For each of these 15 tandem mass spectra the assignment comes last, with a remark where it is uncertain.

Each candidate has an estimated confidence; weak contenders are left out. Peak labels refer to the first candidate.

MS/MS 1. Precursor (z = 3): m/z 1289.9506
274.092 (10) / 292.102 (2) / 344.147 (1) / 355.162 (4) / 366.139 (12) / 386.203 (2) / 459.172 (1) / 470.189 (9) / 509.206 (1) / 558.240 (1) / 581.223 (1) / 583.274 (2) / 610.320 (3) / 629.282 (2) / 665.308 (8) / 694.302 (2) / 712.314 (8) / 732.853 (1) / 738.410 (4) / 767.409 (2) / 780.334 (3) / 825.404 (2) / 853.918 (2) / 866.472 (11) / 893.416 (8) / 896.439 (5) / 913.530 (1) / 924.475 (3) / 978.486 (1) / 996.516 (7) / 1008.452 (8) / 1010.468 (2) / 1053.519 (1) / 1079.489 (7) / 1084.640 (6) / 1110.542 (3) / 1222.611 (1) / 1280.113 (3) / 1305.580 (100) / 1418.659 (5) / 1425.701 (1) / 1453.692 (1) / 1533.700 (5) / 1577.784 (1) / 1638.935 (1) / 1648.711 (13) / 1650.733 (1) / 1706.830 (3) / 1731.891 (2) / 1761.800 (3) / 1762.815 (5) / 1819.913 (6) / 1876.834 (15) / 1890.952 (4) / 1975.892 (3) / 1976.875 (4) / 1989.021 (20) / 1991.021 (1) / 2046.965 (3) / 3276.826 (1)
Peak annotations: y11-NH3++ at 694.302, b9 at 1008.452, b10 at 1079.489, y20++ at 1222.611, y21++ at 1280.113, y12 at 1533.700, y15 at 1876.834
Candidate: RMGYLQGDSAVEDNLNLLLTEEEMYSLTETFQR with an M+2 precursor (confidence 55%)

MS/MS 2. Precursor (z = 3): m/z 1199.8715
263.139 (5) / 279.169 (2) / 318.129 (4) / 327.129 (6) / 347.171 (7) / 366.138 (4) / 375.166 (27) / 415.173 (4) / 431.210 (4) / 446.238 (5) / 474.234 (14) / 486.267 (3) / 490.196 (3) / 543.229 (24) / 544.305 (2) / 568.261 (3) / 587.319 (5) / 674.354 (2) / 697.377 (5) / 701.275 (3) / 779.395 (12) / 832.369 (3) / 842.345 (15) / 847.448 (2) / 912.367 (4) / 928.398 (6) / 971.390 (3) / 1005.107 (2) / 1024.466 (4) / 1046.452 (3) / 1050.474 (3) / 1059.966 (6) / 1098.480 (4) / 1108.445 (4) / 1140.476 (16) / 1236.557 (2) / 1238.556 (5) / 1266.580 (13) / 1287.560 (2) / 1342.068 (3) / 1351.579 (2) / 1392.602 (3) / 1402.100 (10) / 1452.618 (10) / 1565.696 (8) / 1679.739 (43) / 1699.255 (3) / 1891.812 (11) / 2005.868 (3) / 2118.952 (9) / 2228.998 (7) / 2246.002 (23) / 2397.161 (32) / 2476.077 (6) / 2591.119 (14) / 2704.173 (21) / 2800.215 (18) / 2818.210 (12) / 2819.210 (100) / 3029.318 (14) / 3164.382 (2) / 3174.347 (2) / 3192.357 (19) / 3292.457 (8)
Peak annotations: YV internal at 263.139, NPD internal at 327.129, PNY internal at 375.166, b4 at 415.173, PNYV internal at 474.234, DPNY internal at 490.196, b5 at 543.229, PNYVL internal at 587.319, PNYVLS internal at 674.354, y7 at 779.395, b8 at 842.345, b9 at 971.390, b19++ at 1059.966, b10 at 1108.445, b11 at 1236.557, b23++ at 1238.556, b24-NH3++ at 1287.560, b13 at 1452.618, b14 at 1565.696, b15 at 1679.739, b17 at 1891.812, b18 at 2005.868, b19 at 2118.952, b20-H2O at 2228.998, b23 at 2476.077, b24 at 2591.119, b25 at 2704.173, b26 at 2819.210, b30 at 3292.457
Candidate: HGGYQPSDEHKTDLNPDNLQGGDDLDPNYVLSS (confidence 99%)
Modifications: none; Theoretical neutral mass: 3596.5928 Da; Explained intensity: 60%; From protein: Creatine kinase B-type (Ckb, Q04447); Protein's organism: Mus musculus

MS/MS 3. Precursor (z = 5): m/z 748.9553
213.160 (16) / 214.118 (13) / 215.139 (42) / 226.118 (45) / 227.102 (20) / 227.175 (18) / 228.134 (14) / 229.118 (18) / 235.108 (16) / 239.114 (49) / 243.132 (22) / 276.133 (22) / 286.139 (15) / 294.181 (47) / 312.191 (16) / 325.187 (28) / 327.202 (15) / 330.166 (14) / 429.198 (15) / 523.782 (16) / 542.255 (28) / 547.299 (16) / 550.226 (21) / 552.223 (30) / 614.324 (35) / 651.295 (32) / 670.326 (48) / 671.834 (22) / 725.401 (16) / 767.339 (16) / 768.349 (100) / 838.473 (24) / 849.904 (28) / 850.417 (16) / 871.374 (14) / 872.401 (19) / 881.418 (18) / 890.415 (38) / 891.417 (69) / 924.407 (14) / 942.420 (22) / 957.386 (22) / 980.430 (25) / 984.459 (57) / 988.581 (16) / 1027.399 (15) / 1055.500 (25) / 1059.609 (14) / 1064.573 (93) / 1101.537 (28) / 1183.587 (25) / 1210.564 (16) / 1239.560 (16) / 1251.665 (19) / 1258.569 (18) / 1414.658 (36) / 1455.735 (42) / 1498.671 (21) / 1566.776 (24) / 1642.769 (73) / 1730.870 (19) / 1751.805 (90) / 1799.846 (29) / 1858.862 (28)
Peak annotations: b2 at 239.114, PTS internal at 286.139, y5 at 542.255, PEHAD internal at 550.226, PGMEH internal at 552.223, PGMEHV internal at 651.295, y7 at 768.349, b12 at 1258.569, b14 at 1414.658, b16 at 1642.769, y16 at 1751.805, b18-H2O at 1858.862
Candidate: THSDSKPYGPTSVGLDFSLPGMEHVYGIPEHADSL (confidence 60%)

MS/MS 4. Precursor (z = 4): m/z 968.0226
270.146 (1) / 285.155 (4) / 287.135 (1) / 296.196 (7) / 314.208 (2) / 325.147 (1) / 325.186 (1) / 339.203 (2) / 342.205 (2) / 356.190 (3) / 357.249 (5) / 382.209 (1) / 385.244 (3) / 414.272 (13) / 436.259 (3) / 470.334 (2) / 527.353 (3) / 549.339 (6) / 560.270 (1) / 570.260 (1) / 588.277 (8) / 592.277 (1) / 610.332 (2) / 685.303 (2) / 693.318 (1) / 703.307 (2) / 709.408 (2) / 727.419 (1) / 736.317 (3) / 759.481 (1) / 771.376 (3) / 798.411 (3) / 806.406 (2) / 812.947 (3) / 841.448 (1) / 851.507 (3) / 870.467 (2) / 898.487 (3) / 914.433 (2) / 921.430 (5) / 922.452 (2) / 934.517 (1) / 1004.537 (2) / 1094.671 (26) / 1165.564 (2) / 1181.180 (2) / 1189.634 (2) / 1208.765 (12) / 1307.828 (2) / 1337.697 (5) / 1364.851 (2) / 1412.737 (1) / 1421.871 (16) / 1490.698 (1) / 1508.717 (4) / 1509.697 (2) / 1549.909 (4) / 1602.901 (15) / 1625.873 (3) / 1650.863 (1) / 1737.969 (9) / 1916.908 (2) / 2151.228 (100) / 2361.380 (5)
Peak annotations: b3-H2O at 270.146, GNL internal at 285.155, TGQ internal at 287.135, QPL internal at 339.203, y3 at 357.249, QPLP internal at 436.259, y4 at 470.334, PPLQI internal at 549.339, PFGTGQ internal at 588.277, b7 at 693.318, b8 at 806.406, b9 at 921.430, b11 at 1165.564, y21++ at 1181.180, b15-H2O at 1490.698, b15 at 1508.717, y14 at 1602.901, b31++ at 1650.863, y19 at 2151.228, y21 at 2361.380
Candidate: LSSSFGNLDPFGTGQPLPPLQIPQQSAQH(+57.02)SIVLPLK (confidence 30%)

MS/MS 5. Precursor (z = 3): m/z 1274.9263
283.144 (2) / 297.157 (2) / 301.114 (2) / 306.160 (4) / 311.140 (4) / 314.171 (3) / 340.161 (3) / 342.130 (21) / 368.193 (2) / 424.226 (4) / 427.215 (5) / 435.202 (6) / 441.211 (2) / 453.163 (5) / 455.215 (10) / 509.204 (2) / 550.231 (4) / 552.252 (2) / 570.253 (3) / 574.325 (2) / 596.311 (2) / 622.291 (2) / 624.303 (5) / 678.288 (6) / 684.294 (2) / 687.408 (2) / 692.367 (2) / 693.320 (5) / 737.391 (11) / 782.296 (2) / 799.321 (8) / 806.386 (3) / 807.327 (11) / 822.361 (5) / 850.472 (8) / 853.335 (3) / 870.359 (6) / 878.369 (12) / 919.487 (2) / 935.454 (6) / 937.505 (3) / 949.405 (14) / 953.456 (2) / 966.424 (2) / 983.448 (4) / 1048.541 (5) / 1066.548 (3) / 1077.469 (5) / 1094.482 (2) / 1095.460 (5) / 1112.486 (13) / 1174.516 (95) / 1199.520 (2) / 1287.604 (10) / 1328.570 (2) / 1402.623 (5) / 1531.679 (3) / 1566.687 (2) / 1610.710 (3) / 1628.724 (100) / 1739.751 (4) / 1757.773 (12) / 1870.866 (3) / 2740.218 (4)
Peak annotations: a2 at 283.144, PQA internal at 297.157, NDA internal at 301.114, y2 at 306.160, b2 at 311.140, LAE internal at 314.171, PED internal at 342.130, PQAA internal at 368.193, b3 at 424.226, y3 at 435.202, PEDL internal at 455.215, y4 at 550.231, a5 at 596.311, b5 at 624.303, y5 at 678.288, b6 at 737.391, y6 at 807.327, b7 at 850.472, y7 at 878.369, b8-H2O at 919.487, b8 at 937.505, y8 at 949.405, b9-H2O at 1048.541, b9 at 1066.548, y9 at 1077.469, y10 at 1174.516, y11 at 1287.604, y12 at 1402.623, y13 at 1531.679, y14-H2O at 1610.710, y14 at 1628.724, y15-H2O at 1739.751, y15 at 1757.773, y16 at 1870.866
Candidate: YFLAELLSEP(+15.99)NQTENDALEPEDLPQAAEQDEMR with an M+1 precursor (confidence 75%)

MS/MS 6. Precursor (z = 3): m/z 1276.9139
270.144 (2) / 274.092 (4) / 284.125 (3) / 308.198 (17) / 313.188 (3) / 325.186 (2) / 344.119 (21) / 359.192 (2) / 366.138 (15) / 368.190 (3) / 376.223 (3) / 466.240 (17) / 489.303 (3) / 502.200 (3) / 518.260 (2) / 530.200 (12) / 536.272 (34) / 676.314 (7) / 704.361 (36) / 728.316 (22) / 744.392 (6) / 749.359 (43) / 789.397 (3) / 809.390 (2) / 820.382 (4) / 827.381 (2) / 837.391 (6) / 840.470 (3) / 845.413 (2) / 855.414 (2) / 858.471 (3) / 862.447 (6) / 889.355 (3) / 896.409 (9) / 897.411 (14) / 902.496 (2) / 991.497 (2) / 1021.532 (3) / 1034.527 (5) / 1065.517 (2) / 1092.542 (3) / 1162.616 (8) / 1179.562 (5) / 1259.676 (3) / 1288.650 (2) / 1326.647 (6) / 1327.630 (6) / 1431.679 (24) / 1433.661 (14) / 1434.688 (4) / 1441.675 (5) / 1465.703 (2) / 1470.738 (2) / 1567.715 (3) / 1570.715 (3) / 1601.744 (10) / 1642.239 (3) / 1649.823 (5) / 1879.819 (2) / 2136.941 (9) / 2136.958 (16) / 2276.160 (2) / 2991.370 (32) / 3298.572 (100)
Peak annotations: PAD internal at 284.125, PPL internal at 308.198, b3 at 344.119, y3 at 466.240, b4 at 530.200, y6 at 749.359, b7 at 837.391, y7-NH3 at 845.413, y7 at 862.447, y8 at 991.497, y9 at 1092.542, y10 at 1179.562, y11 at 1326.647, y12 at 1441.675, y15 at 1879.819, y17 at 2136.941, y24 at 2991.370, y27 at 3298.572
Candidate: DNNWPPLPSWC(+57.02)PVKPC(+57.02)FYQDFSTEIPADYQR with an M+1 precursor (confidence 90%)
Modifications: carbamidomethylation on C11 and carbamidomethylation on C16; Theoretical neutral mass: 3826.7185 Da; Explained intensity: 48%; From protein: Secretory carrier-associated membrane protein 2 (Scamp2, Q9ERN0); Protein's organism: Mus musculus

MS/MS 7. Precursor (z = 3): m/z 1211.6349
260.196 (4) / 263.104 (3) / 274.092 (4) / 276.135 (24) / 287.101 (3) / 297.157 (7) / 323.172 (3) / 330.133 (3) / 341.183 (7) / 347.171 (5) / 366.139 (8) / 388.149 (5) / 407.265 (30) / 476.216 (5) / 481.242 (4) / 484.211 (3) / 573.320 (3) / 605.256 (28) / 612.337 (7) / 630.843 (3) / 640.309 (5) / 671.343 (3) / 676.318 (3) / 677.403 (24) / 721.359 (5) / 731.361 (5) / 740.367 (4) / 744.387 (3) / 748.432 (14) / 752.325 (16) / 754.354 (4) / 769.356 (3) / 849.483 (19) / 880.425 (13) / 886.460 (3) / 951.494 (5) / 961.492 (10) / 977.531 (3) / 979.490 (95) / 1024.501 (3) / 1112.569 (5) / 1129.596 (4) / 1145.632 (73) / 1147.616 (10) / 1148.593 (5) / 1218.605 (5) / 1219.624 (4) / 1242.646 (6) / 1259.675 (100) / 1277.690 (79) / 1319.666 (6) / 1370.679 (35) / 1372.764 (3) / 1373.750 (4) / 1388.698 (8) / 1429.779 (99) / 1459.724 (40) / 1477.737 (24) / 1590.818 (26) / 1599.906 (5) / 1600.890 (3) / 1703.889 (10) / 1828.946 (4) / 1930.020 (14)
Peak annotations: y2 at 260.196, b2 at 276.135, NDG internal at 287.101, PAQ internal at 297.157, PAAT internal at 341.183, b3 at 347.171, TNDG internal at 388.149, y3 at 407.265, b4 at 476.216, b8-H2O++ at 481.242, y11++ at 573.320, b5 at 605.256, y6 at 677.403, y7 at 748.432, b6 at 752.325, y8 at 849.483, b7 at 880.425, b18-NH3++ at 951.494, y9 at 977.531, b8 at 979.490, y11 at 1145.632, b11 at 1218.605, y12-NH3 at 1242.646, y12 at 1259.675, b12 at 1319.666, y13 at 1372.764, b13-H2O at 1388.698, y14 at 1429.779, b14-H2O at 1459.724, b14 at 1477.737, b15 at 1590.818, y16 at 1599.906, b16 at 1703.889, y18 at 1828.946, y19 at 1930.020
Candidate: (+57.02)-FAAEEFKVPAATSAIITNDGIGINPAQTAGNVFLK (confidence 70%)

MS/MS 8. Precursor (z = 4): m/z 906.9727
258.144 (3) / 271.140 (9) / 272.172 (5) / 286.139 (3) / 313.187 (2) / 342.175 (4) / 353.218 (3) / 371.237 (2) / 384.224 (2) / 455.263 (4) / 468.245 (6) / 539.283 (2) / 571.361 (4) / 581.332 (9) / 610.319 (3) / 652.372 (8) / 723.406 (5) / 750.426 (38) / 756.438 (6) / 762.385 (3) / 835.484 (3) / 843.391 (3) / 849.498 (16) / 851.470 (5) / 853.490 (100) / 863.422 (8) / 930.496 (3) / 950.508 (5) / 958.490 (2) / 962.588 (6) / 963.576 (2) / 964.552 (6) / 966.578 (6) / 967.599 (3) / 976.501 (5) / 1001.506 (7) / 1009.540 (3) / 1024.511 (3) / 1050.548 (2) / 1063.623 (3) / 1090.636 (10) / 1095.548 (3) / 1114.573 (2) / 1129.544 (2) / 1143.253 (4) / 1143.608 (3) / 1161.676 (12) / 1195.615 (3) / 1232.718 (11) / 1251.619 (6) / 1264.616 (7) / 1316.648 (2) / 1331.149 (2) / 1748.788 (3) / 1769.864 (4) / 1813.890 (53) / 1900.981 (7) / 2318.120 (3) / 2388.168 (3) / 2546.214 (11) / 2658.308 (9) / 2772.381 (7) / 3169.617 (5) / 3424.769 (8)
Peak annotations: AVS internal at 258.144, b3 at 271.140, ALQ internal at 313.187, b4 at 342.175, QAAL internal at 384.224, b5 at 455.263, y5 at 571.361, y7 at 756.438, y8-H2O at 835.484, y8 at 853.490, y19++ at 958.490, y9 at 966.578, b25 at 2388.168, b27 at 2546.214, b29 at 2772.381
Candidate: AQAALQAVSAVQSGNLSLPGATANEGTLLPGQSPVLR and a calcium ion in place of two protons (+37.947 Da), position not fixed by the fragments (confidence 40%)

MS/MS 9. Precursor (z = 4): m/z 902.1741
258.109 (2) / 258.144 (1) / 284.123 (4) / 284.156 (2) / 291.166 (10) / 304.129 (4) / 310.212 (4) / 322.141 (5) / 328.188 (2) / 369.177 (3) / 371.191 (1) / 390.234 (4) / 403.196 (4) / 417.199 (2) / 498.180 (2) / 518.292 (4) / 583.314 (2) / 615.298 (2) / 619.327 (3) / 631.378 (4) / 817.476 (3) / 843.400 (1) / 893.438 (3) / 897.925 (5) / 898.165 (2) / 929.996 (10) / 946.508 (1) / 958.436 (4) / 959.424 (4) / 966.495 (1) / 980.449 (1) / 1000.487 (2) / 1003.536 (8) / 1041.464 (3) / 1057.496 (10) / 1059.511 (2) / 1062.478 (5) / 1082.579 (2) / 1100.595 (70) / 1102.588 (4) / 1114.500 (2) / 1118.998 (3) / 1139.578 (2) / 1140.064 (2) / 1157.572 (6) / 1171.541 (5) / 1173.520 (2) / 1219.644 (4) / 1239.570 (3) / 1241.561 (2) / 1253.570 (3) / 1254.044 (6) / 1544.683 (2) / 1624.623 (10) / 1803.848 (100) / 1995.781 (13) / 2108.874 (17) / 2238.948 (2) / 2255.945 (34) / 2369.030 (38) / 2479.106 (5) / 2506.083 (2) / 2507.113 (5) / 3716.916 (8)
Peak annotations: GTV internal at 258.144, PGE internal at 284.123, y3 at 291.166, b3-H2O at 304.129, b3 at 322.141, y4 at 390.234, b4-H2O at 403.196, y5 at 518.292, y12++ at 619.327, y6 at 631.378, y8 at 817.476, prec-NH3++++ at 897.925, y9 at 946.508, y10 at 1003.536, y11-H2O at 1082.579, y11 at 1100.595, y12-H2O at 1219.644, b28++ at 1544.683, b15 at 1624.623, b18 at 1995.781, b19 at 2108.874, b20 at 2255.945, b21 at 2369.030, b22 at 2506.083
Candidate: YGTVWSDYVGGTQGDLEEIFLHPGESVIQVSGK + a calcium ion in place of two protons (+37.947 Da) (site open) (confidence 90%)
From protein: Zymogen granule membrane protein 16 (Zg16, Q8K0C5); Protein's organism: Mus musculus

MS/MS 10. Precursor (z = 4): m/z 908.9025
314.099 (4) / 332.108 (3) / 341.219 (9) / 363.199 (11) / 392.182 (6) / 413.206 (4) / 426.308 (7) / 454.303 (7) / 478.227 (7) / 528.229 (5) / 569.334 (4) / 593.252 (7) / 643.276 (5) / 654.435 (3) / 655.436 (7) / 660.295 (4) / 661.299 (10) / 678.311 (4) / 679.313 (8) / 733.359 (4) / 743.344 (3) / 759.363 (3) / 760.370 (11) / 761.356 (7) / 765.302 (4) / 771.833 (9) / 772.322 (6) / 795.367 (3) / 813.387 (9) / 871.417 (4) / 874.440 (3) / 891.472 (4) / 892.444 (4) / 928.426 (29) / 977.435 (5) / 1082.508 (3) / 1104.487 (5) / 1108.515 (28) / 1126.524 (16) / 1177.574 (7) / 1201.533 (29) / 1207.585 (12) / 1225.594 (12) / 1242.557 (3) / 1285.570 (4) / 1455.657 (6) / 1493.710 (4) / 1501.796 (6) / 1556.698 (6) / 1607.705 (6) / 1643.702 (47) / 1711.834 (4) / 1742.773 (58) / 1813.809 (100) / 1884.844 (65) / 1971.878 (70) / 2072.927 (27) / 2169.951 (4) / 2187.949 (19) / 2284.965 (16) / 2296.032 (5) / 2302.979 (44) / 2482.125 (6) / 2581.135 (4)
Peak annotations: none made
Candidate: no peptide assigned

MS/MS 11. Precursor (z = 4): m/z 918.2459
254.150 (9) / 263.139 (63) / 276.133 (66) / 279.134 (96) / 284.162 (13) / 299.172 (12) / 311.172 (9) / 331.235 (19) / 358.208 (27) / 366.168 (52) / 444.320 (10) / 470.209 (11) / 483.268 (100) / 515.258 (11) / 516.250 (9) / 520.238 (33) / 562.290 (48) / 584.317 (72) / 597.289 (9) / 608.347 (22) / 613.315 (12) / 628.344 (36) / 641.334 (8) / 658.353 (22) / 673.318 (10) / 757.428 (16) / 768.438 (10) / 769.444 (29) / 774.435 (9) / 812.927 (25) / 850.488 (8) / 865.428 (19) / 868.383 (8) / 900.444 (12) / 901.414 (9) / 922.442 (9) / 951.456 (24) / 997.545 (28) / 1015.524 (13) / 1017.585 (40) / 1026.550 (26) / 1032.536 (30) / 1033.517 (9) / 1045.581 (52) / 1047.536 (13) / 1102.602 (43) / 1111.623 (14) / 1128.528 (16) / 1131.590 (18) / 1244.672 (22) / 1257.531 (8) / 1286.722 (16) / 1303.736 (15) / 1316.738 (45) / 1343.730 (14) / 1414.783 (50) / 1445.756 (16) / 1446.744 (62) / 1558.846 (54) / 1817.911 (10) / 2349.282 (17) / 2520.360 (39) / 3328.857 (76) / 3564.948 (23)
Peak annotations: none made
Candidate: unidentified

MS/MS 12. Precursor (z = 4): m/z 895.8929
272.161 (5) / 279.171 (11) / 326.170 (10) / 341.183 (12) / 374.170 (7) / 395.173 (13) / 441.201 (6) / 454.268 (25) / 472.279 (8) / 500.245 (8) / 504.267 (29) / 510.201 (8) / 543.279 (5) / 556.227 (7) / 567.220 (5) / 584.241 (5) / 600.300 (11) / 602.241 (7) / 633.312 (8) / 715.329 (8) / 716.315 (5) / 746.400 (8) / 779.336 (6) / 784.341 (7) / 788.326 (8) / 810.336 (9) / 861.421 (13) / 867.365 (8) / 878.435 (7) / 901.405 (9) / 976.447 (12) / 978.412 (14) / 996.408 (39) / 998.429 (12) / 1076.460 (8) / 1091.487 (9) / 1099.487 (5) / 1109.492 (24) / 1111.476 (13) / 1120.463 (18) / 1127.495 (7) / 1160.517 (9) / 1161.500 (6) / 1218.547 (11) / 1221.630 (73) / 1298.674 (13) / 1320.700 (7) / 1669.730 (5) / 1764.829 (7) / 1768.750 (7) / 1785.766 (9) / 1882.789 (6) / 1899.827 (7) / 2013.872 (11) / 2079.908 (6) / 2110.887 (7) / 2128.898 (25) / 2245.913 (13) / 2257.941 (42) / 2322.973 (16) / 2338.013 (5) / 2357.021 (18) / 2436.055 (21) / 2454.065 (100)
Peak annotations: PVE internal at 326.170, b3-H2O at 395.173, PVED internal at 441.201, y4 at 504.267, b4-H2O at 510.201, PVEDD internal at 556.227, b5-H2O at 567.220, y5 at 633.312, y6 at 746.400, y13++ at 779.336, b14++ at 784.341, b7-H2O at 810.336, y7 at 861.421, b8-H2O at 867.365, b9-H2O at 996.408, y17-H2O++ at 998.429, b10-H2O at 1109.492, y19-H2O++ at 1120.463, b10 at 1127.495, b22-H2O++ at 1218.547, y15-NH3 at 1768.750, y15 at 1785.766, y17 at 2013.872, y18-H2O at 2110.887, y18 at 2128.898, y19 at 2257.941, y20 at 2357.021, b22-H2O at 2436.055, b22 at 2454.065
Candidate: EPWDGKDGELPVEDDIDLSDVELDDLEKDEL with a calcium ion in place of two protons (+37.947 Da) (unlocalised) (confidence 40%)

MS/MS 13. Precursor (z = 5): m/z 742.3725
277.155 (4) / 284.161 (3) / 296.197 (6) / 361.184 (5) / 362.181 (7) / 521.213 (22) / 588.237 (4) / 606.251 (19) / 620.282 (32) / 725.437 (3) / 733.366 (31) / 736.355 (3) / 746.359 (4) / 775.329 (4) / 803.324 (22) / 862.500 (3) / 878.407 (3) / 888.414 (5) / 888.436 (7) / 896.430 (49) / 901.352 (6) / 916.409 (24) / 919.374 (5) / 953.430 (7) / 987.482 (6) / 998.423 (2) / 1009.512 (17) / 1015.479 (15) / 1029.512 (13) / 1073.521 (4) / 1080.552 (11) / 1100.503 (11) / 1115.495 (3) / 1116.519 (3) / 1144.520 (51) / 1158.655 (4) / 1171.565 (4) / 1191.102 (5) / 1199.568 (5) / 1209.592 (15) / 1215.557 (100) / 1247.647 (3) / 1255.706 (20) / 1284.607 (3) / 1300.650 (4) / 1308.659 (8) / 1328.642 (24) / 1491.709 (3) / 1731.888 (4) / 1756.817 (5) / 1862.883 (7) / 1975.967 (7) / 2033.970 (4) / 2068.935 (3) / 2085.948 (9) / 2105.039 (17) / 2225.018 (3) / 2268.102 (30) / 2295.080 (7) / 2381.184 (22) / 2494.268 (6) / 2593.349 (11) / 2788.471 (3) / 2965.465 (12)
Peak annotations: SPV internal at 284.161, PVV internal at 296.197, b5-H2O at 588.237, b5 at 606.251, y6 at 725.437, y7 at 862.500, y15++ at 888.436, b8-H2O at 901.352, b8 at 919.374, b9-H2O at 998.423, y17++ at 1009.512, b10 at 1115.495, y10-H2O at 1158.655, y20++ at 1191.102, y21++ at 1247.647, y18 at 2105.039, y19 at 2268.102, y20 at 2381.184, y21 at 2494.268, y22 at 2593.349
Candidate: (+57.02)-YPSSNPESPVVILYSEIGHEEFSNIHHQLISK (confidence 40%)

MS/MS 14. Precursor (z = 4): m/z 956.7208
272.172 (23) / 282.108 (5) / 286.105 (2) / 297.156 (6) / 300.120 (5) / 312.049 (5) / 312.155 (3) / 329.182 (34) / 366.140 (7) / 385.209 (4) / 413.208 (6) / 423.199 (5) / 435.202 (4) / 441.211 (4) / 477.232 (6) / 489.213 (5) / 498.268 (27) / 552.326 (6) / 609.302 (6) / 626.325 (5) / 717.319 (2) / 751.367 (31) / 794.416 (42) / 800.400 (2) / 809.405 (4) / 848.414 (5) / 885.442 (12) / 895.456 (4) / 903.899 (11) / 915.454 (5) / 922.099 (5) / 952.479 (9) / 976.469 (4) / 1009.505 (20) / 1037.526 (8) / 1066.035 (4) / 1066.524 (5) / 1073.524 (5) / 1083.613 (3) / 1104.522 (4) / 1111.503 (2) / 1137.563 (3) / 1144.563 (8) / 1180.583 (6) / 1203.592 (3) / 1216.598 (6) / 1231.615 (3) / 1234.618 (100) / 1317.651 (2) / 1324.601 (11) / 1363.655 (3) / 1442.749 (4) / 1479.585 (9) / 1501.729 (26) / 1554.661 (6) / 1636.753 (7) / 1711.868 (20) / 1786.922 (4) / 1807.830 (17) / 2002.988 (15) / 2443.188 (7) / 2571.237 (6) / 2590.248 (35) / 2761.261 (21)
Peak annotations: y2 at 272.172, PAQ internal at 297.156, PQGGT internal at 441.211, y4 at 498.268, b5 at 552.326, y5-NH3 at 609.302, y5 at 626.325, y7 at 794.416, b16-NH3++ at 800.400, b18-NH3++ at 885.442, y8 at 895.456, y9 at 952.479, y10 at 1009.505, b21++ at 1037.526, b22++ at 1066.035, b10 at 1083.613, y23++ at 1104.522, y11 at 1137.563, b25++ at 1180.583, y12-H2O at 1216.598, y12 at 1234.618, y13 at 1363.655, b14 at 1442.749, y34++ at 1636.753, b17-H2O at 1711.868, b18 at 1786.922, b20 at 2002.988, b26-H2O at 2443.188, b27 at 2590.248
Candidate: (+57.02)-LGPARPPSHLSGSQSSLGSEAGTGATEPQGGTPAQPEPR (confidence 65%)

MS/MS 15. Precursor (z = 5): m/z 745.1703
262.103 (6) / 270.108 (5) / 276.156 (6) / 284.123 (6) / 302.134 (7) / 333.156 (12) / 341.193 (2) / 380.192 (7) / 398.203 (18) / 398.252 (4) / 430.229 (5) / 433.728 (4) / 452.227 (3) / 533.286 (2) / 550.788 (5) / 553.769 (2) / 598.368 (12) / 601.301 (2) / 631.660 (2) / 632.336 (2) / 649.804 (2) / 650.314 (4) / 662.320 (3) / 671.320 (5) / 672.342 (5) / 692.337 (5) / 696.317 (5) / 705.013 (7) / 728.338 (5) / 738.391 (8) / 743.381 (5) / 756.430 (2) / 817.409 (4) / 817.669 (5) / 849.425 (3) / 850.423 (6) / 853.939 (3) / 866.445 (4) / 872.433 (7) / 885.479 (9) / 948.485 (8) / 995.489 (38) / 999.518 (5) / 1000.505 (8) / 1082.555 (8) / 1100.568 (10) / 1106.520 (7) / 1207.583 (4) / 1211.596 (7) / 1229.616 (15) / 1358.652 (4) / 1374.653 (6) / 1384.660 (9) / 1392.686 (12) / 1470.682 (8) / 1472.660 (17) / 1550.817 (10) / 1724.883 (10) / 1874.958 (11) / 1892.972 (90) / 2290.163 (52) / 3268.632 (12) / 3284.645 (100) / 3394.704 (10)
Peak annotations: none made
Candidate: unknown

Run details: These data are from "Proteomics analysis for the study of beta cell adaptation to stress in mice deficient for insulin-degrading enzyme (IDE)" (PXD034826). The analysed material came from Mus musculus. enzyme=trypsin. Instrument: timsTOF. Charge deconvolution was applied to those fragments whose charge was readable.